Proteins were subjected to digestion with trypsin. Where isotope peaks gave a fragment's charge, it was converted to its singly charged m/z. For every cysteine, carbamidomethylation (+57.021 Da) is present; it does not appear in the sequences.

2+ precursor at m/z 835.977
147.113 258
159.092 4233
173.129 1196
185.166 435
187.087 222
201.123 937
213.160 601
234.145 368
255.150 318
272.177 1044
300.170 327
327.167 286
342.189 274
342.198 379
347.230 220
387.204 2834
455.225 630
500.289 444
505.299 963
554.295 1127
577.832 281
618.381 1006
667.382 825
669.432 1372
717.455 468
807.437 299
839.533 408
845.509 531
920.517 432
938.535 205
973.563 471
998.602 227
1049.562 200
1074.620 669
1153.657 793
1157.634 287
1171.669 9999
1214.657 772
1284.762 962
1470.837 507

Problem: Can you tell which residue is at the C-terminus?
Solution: K, that is, lysine.

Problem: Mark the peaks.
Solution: y1 147.11, imm. W 159.09, a2 173.13, internal VI-CO 185.17, b2 201.12, internal VI 213.16, y2 234.15, internal WL-CO 272.18, internal WL 300.17, internal PTQ 327.17, y3 347.23, b3 387.20, internal PTQQ 455.23, b4 500.29, y5 505.30, internal PTQQV 554.30, y11-NH3++ 577.83, y6 618.38, internal PTQQVI 667.38, y7 717.46, y8 845.51, y9 973.56, y10 1074.62, y11-H2O 1153.66, y11 1171.67, y12 1284.76, y13 1470.84

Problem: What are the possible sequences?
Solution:
1. TVWLPTQQVIGTLSK | very high

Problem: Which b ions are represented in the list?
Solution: b2, b3 and b4.

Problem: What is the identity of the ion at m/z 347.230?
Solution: The identity of the m/z 347.230 peak is y3: the last 3 residues (LSK), charge 1+.

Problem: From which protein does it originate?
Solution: Uncharacterized protein LOC113508290 isoform X1 (LOC113508290, A0A7E5X1J2, Trichoplusia ni), residues 148 to 162.

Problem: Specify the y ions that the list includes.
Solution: y1, y2, y3, y5, y6, y7, y8, y9, y10, y11, y12 and y13.